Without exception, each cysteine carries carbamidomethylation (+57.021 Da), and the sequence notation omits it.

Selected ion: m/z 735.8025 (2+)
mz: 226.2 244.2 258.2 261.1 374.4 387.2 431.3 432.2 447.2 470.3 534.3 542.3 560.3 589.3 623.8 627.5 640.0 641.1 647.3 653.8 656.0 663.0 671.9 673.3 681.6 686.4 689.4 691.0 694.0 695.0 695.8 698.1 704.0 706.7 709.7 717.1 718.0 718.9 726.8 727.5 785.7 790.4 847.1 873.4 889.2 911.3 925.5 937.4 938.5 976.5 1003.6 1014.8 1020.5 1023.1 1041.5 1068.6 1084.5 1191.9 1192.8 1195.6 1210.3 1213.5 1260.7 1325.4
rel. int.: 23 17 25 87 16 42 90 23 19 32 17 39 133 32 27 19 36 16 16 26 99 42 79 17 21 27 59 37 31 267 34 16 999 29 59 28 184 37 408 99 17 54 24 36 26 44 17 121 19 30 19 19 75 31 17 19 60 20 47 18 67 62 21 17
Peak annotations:
y2 261.1
y4 431.3
y5 560.3
y6 689.4
y7 790.4
y8 937.4
y9 1084.5
y10 1213.5
y11++ 656.0
b2 258.2
b3 387.2
b7 911.3
y5-H2O 542.3
precursor-H2O++ 726.8
precursor-NH3++ 727.5
y4 isotope 432.2
y8 isotope 938.5
Best candidate: CPEM(+15.99)M(+15.99)TEEGLNK, probability 0.99
PTMs: oxidation on M4 and oxidation on M5
Elemental formula: C57H95N15O24S3
Calculated mass: 1469.5837 Da
Intensity explained: 35%
Bonds covered: 9 of 11
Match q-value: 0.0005
Species: Anaerotignum neopropionicum
Observed mass: 1469.590 Da
Order taken from the database: G9-L10, N11-K12

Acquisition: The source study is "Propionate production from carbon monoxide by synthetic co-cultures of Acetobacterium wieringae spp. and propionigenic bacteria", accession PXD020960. Species listed for the study: Acetobacterium wieringae and Anaerotignum neopropionicum DSM 3847. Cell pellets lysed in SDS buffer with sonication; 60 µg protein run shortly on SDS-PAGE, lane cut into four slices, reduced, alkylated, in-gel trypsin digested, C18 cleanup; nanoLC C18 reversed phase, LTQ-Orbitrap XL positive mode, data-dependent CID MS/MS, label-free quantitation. The sample: strain: Acetobacterium wieringae strain JM + Anaerotignum neopropionicum DSM 3847; material: cell pellet; treatment: carbon monoxide with 20 mM acetate; medium: basal medium with 1 mM formate, 0.1 g/L yeast extract, 20 mM acetate, CO/N2/CO2 (50:30:20) headspace; time: day 15; extract: SDS lysate, in-gel trypsin digest; fraction: gel slice 3. Digestion was done with trypsin. Fragmented using CID. Fragment masses are of low resolution, good to about 0.5 m/z.